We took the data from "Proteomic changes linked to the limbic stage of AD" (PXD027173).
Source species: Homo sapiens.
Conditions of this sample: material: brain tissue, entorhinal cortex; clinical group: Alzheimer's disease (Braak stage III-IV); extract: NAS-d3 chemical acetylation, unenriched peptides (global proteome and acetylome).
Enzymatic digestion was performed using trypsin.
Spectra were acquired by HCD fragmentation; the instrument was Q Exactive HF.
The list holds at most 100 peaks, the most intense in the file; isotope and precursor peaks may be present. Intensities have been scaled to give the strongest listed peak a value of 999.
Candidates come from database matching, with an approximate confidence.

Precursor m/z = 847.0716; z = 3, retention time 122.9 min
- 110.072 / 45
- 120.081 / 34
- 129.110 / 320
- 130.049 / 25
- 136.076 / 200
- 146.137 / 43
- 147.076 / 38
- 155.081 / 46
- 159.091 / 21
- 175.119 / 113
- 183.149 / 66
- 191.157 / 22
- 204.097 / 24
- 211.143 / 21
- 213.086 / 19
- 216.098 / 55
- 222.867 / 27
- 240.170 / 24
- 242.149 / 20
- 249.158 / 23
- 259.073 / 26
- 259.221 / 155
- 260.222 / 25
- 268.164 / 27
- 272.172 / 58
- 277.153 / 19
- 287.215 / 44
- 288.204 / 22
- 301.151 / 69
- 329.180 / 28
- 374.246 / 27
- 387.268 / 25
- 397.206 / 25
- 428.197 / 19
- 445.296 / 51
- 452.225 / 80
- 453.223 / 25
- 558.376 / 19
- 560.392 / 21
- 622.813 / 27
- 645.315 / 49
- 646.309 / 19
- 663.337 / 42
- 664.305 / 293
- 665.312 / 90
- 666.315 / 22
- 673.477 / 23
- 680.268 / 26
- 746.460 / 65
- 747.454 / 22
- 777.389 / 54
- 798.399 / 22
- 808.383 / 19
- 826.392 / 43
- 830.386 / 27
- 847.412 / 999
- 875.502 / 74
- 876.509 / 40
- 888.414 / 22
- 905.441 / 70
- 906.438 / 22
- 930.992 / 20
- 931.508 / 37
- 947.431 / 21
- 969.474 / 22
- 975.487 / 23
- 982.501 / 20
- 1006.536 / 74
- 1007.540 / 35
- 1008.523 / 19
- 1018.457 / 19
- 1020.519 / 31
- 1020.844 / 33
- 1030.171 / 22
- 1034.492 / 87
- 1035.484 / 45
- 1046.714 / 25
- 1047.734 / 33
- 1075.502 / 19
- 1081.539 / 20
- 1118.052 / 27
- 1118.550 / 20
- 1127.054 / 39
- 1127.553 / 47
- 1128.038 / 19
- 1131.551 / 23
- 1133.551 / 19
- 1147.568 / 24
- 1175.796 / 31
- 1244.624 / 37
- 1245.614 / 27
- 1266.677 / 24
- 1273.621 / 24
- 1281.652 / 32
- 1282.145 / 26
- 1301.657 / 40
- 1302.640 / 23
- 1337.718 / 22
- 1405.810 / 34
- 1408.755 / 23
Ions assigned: 175.119 y1 +R, 452.225 y3 +YN, 664.305 y5 +PD, 777.389 y6 +L, 905.441 y7 +Q, 1034.492 y8 +E, 1147.568 y9 +I, 1244.624 y10 +P, 622.813 y10^2, 1301.657 y11 +G, 277.153 b2 +IY, 680.268 b5 +DQC(cam), 947.431 b8 +PAV, 1018.457 b9 +A, 1075.502 b10 +G, 888.414 y7-17, 249.158 a2, 242.149 internal-AVA, 268.164 internal-PAV, 397.206 internal-GPIE, 428.197 internal-C(cam)PAV, 136.076 immonium Y, 665.312 y5 isotope, 666.315 y5 2nd isotope, 906.438 y7 isotope
Likeliest peptide: IYDQC(cam)PAVAGYGPIEQLPDYNR
Conf.: 99%
Could also be: n/a
Mods: carbamidomethylation on C5 | Elemental formula: C113H167N29O36S | Share of listed intensity explained: 27% | Cleavages seen: 14 of 21 | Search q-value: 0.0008 | Protein's organism: Homo sapiens | Termini: one end was not made by the enzyme | Order not shown by the fragments: I1-Y2, D3-C5, P6-V8, P18-D19, Y20-N21